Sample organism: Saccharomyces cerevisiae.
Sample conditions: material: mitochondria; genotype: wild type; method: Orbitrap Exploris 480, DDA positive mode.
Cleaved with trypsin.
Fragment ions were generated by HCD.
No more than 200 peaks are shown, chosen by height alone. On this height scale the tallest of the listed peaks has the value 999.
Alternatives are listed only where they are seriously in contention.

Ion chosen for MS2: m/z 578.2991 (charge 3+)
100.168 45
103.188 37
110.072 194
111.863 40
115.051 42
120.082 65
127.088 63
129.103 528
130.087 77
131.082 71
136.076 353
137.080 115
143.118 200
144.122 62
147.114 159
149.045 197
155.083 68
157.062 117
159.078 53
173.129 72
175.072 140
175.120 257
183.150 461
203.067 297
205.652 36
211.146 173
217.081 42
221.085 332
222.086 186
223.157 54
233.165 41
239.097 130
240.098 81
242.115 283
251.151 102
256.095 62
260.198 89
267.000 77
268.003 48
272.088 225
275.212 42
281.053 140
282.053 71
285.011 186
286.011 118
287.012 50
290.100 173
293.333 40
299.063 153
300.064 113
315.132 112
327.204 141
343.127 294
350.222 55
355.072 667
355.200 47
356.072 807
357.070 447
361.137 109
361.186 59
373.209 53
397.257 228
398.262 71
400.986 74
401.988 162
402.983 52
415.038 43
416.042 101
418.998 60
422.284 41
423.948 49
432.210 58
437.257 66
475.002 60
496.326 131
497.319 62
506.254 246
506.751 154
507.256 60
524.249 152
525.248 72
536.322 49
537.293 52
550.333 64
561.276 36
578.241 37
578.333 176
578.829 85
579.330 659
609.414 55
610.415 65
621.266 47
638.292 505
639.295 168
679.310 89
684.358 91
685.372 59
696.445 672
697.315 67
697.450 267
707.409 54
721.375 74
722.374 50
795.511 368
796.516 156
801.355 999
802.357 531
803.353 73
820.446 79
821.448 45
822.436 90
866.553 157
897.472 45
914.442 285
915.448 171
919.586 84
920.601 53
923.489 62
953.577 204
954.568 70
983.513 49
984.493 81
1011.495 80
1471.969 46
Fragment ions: y_1 (147.11) | y_2 (275.21) | y_3 (422.28) | y_6 (707.41) | y_7 (822.44) | y_8 (923.49) | y_12^2+ (684.36) | b_2 (251.15) | b_6 (697.32) | y_1-H2O (129.10) | y_1-NH3 (130.09) | b_6-H2O (679.31) | a_2 (223.16) | H immonium (110.07) | F immonium (120.08)
Peptide: HLDETTITN(deam)AVDFKK - 90%
PTMs: deamidation on N9
Elemental formula: C76H121N19O27
Theoretical neutral mass: 1731.8679 Da
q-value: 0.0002
Protein match: C-1-tetrahydrofolate synthase, mitochondrial (MIS1, P09440)
Protein positions: 137-151
Observed mass: 1731.875 Da
Order taken from the database: H1-L2, E4-T6, A10-D12